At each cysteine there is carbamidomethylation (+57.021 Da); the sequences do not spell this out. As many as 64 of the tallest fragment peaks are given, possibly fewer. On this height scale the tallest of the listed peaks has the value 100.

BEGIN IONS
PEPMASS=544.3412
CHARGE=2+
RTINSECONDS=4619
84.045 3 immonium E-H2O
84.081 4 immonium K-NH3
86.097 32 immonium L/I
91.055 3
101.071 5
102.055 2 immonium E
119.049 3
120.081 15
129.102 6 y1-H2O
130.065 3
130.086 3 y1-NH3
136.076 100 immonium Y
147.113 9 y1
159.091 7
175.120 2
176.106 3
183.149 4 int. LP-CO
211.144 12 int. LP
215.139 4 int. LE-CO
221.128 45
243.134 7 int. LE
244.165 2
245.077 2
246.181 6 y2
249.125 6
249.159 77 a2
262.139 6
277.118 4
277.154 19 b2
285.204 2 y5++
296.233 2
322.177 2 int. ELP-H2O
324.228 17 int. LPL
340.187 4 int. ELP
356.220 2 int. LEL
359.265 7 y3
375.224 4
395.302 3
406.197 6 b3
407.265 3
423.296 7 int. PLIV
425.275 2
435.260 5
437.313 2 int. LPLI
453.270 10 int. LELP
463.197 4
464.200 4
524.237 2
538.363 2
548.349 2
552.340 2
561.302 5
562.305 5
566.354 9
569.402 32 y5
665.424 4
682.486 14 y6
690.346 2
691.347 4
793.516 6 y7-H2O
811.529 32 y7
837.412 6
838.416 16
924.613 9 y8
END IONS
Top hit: YLELPLIVK
Conf.: 0.99
Other possibilities: n/a
Mods: none | Formula: C54H90N10O13 | Intensity explained: 70% | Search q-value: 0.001 | Protein: Outer membrane protein beta-barrel domain-containing protein (PBR_0546, D8DZT1) | Protein positions: 129-137 | Species: Segatella baroniae | Precursor neutral mass: 1086.668 Da | Peptide ends: one end was not made by the enzyme | Order taken from the database: P5-L6

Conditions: Species sampled: Segatella baroniae B14. Conditions of this sample: strain: B14; material: cells; medium: M2-B. Proteins were digested with trypsin. The instrument in this experiment was Q Exactive HF; ions were fragmented by HCD.